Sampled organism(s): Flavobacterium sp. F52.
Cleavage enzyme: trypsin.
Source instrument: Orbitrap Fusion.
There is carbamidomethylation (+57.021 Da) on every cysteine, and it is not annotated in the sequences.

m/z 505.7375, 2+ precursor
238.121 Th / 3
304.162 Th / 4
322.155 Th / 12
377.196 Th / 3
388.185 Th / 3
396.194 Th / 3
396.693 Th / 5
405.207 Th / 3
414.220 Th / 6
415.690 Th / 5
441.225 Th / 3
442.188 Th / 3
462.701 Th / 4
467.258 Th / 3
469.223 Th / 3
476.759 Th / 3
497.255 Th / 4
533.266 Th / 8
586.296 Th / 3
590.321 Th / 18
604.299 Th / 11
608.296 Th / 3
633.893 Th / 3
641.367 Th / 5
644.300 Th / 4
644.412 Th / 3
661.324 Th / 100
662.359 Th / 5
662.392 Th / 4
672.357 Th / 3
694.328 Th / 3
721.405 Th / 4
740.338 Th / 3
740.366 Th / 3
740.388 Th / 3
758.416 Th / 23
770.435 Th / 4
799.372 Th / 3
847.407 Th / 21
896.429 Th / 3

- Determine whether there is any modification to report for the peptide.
  No.

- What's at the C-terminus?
  The residue is arginine (R).

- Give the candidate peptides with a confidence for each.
  YWGAQTER
Reliability: 0.99

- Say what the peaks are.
  - 304.162: y2
- 405.207: y3
- 533.266: y4
- 604.299: y5
- 661.324: y6
- 847.407: y7
- 388.185: y3-17
- 586.296: y5-18
- 644.300: y6-17
- 415.690: y7-17(2+)
- 322.155: a2

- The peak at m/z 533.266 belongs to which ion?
  m/z 533.266 = y4; the last 4 residues (QTER), charge 1+.

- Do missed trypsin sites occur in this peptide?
  None.

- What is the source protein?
  Fumarate hydratase class II (fumC, A0ABY0LU02, Flavobacterium anhuiense), residues 20 to 27.